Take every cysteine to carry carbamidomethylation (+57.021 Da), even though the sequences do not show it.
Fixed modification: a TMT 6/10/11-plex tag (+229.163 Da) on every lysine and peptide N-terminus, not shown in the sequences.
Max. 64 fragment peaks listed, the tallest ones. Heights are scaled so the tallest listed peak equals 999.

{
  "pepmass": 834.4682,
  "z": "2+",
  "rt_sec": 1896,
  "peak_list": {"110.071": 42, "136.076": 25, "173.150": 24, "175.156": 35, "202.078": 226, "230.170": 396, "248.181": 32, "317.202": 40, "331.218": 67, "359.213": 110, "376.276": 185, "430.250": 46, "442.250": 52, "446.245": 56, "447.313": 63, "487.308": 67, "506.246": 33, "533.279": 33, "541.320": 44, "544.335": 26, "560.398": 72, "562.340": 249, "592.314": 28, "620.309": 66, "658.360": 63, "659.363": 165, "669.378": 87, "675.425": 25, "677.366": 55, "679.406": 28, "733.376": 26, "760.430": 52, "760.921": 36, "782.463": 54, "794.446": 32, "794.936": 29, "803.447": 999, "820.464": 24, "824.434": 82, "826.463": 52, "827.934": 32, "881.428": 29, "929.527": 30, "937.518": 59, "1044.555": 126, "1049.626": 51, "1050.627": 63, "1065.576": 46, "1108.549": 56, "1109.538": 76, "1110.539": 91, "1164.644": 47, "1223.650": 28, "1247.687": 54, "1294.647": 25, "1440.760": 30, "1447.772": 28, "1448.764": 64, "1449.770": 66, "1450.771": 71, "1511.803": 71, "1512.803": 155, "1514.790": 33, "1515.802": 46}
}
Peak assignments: y1 at 376.276; y2 at 447.313; y3 at 560.398; y4 at 675.425; b1 at 317.202; b2 at 446.245; b3 at 533.279; b4 at 620.309; a4 at 592.314; imm(Y) at 136.076; intact tag at 230.170
Top hit: SESSPYLDIAK, probability 90%
Formula: C69[13C]8H124N14[15N]2O24
Calculated mass: 1666.9183 Da
Bond coverage: 8 of 10
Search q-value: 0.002
Measured neutral mass: 1666.922 Da
Cleavage: one end was not made by the enzyme

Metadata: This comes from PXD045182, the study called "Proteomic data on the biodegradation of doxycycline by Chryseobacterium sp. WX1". The biological source of the sample is Chryseobacterium sp. P567. Sample details: strain: WX1; material: cells; time: 24 h; medium: doxycycline degradation medium. enzyme=trypsin. The measurements used Orbitrap Exploris 480 as the mass spectrometer and HCD for fragmentation.